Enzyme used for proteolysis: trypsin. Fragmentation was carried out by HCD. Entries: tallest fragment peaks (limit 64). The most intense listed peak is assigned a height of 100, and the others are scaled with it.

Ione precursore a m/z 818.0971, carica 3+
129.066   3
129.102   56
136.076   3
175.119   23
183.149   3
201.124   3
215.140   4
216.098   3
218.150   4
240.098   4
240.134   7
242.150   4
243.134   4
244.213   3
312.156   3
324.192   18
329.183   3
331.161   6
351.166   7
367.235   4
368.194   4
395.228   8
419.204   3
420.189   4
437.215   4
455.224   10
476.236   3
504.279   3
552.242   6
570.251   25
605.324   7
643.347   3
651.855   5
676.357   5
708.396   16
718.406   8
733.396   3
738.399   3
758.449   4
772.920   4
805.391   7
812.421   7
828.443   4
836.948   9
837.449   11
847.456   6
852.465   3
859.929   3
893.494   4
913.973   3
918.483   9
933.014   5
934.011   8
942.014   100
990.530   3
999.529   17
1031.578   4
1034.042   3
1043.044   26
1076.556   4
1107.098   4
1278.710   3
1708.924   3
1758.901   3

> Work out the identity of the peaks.
ion	m/z
y16++	942.014
y18++	1043.044
b5+	570.251
y1+	175.119
y17++	999.529
y12++	708.396
y14++ isotope	837.449
b4+	455.224
y8+	918.483
y14++	836.948
y6+	718.406
b3-NH3+	351.166
precursor-NH3+++	812.421
y5+	605.324
b5-H2O+	552.242
int KSD	331.161
y7+	847.456
y11++	651.855
y16-H2O++	933.014
y14-NH3++	828.443
y15++	893.494
y9+	1031.578
int EI	243.134
b2+	240.098
b4-H2O+	437.215
b3+	368.194
y13++	772.920
y19++	1107.098
int IT	215.140
int IQ	242.150
y18-H2O++	1034.042
y17-H2O++	990.530
y19+++	738.399
y11-NH3++	643.347
y4+	504.279

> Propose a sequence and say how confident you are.
1. (pyro)-QQKSDPIQEIRDLAEITTLDR [confident]